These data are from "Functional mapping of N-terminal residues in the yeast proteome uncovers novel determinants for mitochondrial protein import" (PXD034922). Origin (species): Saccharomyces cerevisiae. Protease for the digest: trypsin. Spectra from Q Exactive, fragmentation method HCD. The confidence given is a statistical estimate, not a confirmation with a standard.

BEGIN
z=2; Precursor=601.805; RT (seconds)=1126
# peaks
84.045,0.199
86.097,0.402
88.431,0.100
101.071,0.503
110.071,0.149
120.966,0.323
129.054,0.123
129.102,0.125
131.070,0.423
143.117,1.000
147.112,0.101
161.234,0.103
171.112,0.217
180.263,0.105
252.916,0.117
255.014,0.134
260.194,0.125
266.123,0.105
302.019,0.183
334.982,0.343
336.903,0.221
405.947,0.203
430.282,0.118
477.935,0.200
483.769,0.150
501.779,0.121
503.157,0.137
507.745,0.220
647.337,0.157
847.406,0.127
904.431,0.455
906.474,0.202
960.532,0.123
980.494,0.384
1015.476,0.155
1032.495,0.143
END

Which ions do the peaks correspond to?
84.045 is imm(E-H2O), 86.097 is imm(L/I), 101.071 is imm(Q), 129.102 is y1-H2O, 143.117 is a2, 147.112 is y1, 171.112 is b2, 260.194 is y2, 507.745 is y10-H2O^2, 647.337 is y6, 847.406 is y8, 904.431 is y9, 1015.476 is y10-NH3, 1032.495 is y10

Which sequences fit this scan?
GIQGAENSGEIK
Estimated confidence: 99%

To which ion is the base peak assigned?
The m/z 143.117 peak is a2, meaning the first 2 residues (GI), charge 1+, minus CO.

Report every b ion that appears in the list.
b2.